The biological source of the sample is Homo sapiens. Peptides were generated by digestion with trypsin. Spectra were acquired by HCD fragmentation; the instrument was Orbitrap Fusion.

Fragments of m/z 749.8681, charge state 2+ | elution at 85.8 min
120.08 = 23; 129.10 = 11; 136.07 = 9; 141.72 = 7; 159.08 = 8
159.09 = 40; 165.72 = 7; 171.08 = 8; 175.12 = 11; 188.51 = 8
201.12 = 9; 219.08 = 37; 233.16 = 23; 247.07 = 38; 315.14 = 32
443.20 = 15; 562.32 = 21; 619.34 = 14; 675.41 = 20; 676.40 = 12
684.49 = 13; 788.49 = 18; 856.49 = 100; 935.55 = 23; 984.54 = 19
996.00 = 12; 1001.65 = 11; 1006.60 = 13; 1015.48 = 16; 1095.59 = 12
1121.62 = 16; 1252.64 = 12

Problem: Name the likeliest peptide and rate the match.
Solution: DMMDAFILSAEKK, 0.99

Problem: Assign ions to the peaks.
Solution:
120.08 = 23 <imm F>; 129.10 = 11 <y1-18>; 136.07 = 9 <n/a>; 141.72 = 7 <n/a>; 159.08 = 8 <n/a>
159.09 = 40 <n/a>; 165.72 = 7 <n/a>; 171.08 = 8 <n/a>; 175.12 = 11 <n/a>; 188.51 = 8 <n/a>
201.12 = 9 <n/a>; 219.08 = 37 <a2>; 233.16 = 23 <n/a>; 247.07 = 38 <b2>; 315.14 = 32 <n/a>
443.20 = 15 <n/a>; 562.32 = 21 <y5>; 619.34 = 14 <n/a>; 675.41 = 20 <y6>; 676.40 = 12 <n/a>
684.49 = 13 <n/a>; 788.49 = 18 <y7>; 856.49 = 100 <n/a>; 935.55 = 23 <y8>; 984.54 = 19 <n/a>
996.00 = 12 <n/a>; 1001.65 = 11 <n/a>; 1006.60 = 13 <y9>; 1015.48 = 16 <n/a>; 1095.59 = 12 <n/a>
1121.62 = 16 <y10>; 1252.64 = 12 <n/a>

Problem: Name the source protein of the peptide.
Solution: Cytochrome P450 1B1 (CYP1B1, Q16678), residues 291 to 303.

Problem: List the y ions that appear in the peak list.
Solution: y5, y6, y7, y8, y9 and y10.

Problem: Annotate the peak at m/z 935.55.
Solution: At m/z 935.55: y8, corresponding to the last 8 residues (FILSAEKK), charge 1+.

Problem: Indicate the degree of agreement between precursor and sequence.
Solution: The expected m/z is 749.8676, making the error +0.6 ppm.